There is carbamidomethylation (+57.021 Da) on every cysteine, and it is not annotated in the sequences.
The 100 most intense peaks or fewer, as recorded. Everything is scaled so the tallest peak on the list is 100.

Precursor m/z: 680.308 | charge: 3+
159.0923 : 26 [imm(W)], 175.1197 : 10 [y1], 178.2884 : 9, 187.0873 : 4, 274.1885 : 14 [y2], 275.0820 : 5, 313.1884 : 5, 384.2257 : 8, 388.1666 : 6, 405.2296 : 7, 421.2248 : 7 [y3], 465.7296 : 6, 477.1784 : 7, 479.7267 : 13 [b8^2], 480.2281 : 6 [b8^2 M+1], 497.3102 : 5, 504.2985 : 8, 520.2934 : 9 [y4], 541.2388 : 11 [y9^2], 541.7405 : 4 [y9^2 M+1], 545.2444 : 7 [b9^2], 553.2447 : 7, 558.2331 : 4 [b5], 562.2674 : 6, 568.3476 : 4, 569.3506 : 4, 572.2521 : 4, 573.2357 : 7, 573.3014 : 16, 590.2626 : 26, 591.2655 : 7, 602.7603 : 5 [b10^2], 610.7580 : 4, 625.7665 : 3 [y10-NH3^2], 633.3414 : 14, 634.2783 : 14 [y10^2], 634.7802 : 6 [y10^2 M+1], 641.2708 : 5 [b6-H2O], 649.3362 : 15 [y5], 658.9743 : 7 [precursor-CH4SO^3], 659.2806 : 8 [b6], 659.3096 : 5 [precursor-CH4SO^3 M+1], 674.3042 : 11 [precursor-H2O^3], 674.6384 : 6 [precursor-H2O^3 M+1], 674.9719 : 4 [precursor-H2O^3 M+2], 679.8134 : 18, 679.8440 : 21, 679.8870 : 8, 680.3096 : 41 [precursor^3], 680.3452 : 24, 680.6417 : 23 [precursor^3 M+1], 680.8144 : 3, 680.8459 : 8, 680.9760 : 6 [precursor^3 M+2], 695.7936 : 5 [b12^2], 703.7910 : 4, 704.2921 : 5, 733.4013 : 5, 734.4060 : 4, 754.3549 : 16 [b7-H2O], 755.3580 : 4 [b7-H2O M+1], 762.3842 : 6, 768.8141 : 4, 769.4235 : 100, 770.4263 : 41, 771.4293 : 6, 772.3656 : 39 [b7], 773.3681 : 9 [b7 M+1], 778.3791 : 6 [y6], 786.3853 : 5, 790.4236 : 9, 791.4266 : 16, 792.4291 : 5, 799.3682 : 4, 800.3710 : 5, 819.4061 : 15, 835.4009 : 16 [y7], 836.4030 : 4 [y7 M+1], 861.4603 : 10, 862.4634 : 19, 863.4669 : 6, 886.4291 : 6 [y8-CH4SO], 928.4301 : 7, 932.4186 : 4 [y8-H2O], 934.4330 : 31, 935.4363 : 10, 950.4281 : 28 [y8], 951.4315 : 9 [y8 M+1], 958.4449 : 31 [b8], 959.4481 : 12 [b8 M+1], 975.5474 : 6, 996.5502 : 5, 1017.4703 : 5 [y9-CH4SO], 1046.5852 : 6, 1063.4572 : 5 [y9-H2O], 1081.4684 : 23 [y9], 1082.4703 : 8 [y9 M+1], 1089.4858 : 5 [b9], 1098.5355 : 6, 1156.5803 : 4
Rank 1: AGHEYTLWMDGEEVM[Oxidation]VR
Estimated confidence: leaning, 75%
Competing matches: AGHEYTLWM[Oxidation]DGEEVMVR, doubtful, 25%
Same sequence; the site is what is uncertain.
Taxon: Escherichia coli
Observed mass: 2037.902 Da

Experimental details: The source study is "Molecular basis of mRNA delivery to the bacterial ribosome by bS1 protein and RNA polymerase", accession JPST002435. The sample was taken from Escherichia coli. Recorded for this sample: fraction: peptide SEC fraction 11. The protein sample was treated with trypsin for digestion. Instrument: Orbitrap Fusion Lumos; fragmentation: HCD.